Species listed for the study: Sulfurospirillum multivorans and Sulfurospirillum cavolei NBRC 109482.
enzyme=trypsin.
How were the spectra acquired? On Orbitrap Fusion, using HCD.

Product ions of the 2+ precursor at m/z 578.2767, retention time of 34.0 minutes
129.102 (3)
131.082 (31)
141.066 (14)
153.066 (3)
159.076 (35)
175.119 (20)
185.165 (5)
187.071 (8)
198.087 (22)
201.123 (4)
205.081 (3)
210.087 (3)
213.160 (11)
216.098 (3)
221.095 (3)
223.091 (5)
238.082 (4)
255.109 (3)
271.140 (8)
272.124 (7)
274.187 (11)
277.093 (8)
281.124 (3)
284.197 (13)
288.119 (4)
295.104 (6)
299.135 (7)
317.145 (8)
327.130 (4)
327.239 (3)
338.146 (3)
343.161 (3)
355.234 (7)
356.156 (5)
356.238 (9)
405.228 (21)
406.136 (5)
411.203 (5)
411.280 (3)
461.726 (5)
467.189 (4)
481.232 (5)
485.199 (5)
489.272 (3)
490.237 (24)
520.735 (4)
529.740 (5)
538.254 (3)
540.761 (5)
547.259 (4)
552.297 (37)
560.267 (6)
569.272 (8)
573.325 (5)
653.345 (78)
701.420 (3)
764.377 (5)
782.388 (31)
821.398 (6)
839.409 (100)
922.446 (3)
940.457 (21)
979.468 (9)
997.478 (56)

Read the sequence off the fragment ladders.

A neutral mass of 1154.539 Da follows from the precursor at m/z 578.2767 with charge 2+.

y series from the C-terminal end, starting value H2O + H+ (19.018):
y1 175.119: +156.101 = R
y2 274.187: +99.068 = V
y3 405.228: +131.041 = M
y4 552.297: +147.069 = F
y5 653.345: +101.048 = T
y6 782.388: +129.043 = E
y7 839.409: +57.021 = G
y8 940.457: +101.048 = T
y9 997.478: +57.021 = G
From the final y ion to the whole peptide (MH+): 158.07 = perhaps A + S, or G + T (order unknown)

For the b series, read from the N-terminus and start from a proton (1.007):
b2 159.076: +158.069 = perhaps A + S, or G + T (order unknown)
b3 216.098: +57.022 = G
b4 317.145: +101.047 = T

Putting the steps together: (158.069 Da)GTGETFMVR. This is not a full sequence.

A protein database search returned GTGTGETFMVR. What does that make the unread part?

158.069 Da is GT, whose residues add up to 158.069.
Total: 1154.539 Da calculated, 1154.539 Da from the precursor.

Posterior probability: 99%
Identified fragments: 131.082 is a2, 141.066 is b2-H2O, 159.076 is b2, 175.119 is y1, 187.071 is int GE, 198.087 is b3-H2O, 216.098 is b3, 274.187 is y2, 288.119 is int TGE, 299.135 is b4-H2O, 317.145 is b4, 356.156 is b5-H2O, 405.228 is y3, 411.203 is y7-H2O++, 461.726 is y8-H2O++, 485.199 is b6-H2O, 490.237 is y9-H2O++, 540.761 is y10-H2O++, 552.297 is y4, 569.272 is prec-H2O++, 653.345 is y5, 764.377 is y6-H2O, 782.388 is y6, 821.398 is y7-H2O, 839.409 is y7, 922.446 is y8-H2O, 940.457 is y8, 979.468 is y9-H2O, 997.478 is y9